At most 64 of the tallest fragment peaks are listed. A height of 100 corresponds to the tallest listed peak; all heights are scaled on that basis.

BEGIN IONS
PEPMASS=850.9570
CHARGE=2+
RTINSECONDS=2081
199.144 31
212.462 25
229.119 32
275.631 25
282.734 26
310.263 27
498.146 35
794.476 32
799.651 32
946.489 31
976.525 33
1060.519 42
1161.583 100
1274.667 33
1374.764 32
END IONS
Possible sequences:
1. VVVEITNGELTEEIR - very likely
Intensity explained: 50%; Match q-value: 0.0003; From protein: Dihydrolipoyl dehydrogenase (pdhD1, A0A0D8FUU0); Location: 251-265; Taxon: Ferrimicrobium acidiphilum; Precursor neutral mass: 1699.899 Da; Residues whose order the peaks leave open: V3-E4, G8-R15
Peak labels:
946.489 y8
1060.519 y9
1161.583 y10
1274.667 y11
199.144 b2
229.119 int. VE

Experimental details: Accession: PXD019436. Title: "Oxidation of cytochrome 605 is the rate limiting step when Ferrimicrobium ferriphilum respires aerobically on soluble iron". Taxon: Ferrimicrobium acidiphilum DSM 19497. Recorded for this sample: strain: DSM 19497; material: cells. Proteins were cut into peptides with trypsin. Measured on Orbitrap Fusion (HCD).